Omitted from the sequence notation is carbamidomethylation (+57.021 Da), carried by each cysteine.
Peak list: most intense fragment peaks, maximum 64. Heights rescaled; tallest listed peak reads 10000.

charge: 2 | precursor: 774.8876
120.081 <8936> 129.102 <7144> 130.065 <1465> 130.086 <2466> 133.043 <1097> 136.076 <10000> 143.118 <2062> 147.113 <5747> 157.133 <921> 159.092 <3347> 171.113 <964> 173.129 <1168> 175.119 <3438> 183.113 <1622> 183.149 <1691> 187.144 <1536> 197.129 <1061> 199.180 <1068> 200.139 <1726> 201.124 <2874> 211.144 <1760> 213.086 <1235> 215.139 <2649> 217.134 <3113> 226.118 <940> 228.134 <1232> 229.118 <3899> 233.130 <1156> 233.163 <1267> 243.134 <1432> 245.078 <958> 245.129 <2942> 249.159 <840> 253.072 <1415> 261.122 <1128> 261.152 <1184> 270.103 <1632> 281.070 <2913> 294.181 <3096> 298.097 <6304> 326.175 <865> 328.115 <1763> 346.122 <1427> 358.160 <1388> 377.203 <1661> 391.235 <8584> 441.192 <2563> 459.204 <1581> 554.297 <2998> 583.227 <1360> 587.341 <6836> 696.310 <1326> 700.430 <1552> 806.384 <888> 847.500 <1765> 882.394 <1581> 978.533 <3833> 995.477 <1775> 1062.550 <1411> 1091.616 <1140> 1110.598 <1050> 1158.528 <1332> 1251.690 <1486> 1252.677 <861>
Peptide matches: {"CHN[Deamidated]GILWLYPFK": "95%"}
PTMs: deamidation on N3
Elemental formula: C75H105N17O17S
Monoisotopic mass: 1547.7595 Da
Backbone bonds with an ion: 8 of 11
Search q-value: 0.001
Protein: Transmembrane 4 L six family member 4 (TM4SF4, E1C345)
Taxon: Gallus gallus
Neutral mass: 1547.761 Da
Order not fixed by the main ion series: C1-H2, N3-I5
Matched peaks:
* 147.113 = y1 +K
* 294.181 = y2 +F
* 391.235 = y3 +P
* 554.297 = y4 +Y
* 298.097 = b2 +CH
* 583.227 = b5 +N[Deamidated]GI
* 696.310 = b6 +L
* 882.394 = b7 +W
* 995.477 = b8 +L
* 129.102 = y1-H2O
* 130.086 = y1-NH3
* 133.043 = a1
* 270.103 = a2
* 143.118 = int GI-CO
* 171.113 = int GI
* 217.134 = int PF-CO
* 233.130 = int YP-CO
* 245.129 = int PF
* 261.122 = int YP
* 120.081 = imm(F)
* 136.076 = imm(Y)
* 159.092 = imm(W)

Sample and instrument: Cleavage enzyme: trypsin. Measured on Q Exactive HF (HCD).